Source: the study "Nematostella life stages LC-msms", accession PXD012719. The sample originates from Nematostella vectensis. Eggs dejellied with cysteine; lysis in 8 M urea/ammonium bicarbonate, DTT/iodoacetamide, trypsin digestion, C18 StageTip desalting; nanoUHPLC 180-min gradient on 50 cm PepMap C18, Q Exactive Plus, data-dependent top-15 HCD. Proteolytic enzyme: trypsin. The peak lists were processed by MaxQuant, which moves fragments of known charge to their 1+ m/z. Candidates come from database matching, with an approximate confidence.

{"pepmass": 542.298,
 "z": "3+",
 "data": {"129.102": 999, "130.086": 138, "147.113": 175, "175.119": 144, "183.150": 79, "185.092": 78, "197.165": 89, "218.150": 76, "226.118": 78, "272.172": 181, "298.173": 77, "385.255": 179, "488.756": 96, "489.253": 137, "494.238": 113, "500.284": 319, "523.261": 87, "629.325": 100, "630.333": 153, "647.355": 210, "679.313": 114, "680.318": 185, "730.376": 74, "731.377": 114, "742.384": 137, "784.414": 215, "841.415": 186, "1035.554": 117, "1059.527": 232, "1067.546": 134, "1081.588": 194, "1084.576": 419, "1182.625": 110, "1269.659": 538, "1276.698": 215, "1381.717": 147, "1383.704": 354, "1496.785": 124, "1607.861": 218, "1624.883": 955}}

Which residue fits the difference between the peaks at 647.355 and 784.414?
Delta = 137.059; match: histidine (H) (residue mass 137.059).

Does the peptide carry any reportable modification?
No, nothing to report.

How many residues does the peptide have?
15 residues in total.

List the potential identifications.
KLNPLSTSHGLQMAK - confident, 99%

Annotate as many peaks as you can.
- y1-H2O, 129.102
- parent, 1624.883
- y12, 1269.659
- y13, 1383.704
- y10, 1059.527
- y7, 784.414
- b12, 1276.698
- y6, 647.355
- y1, 147.113
- y6-NH3, 630.333
- y1-NH3, 130.086
- y14, 1496.785
- b10, 1035.554
- b14-NH3++, 731.377
- y2, 218.150

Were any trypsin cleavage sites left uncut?
Uncut after K1; total 1.

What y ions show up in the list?
y1, y2, y6, y7, y10, y12, y13 and y14.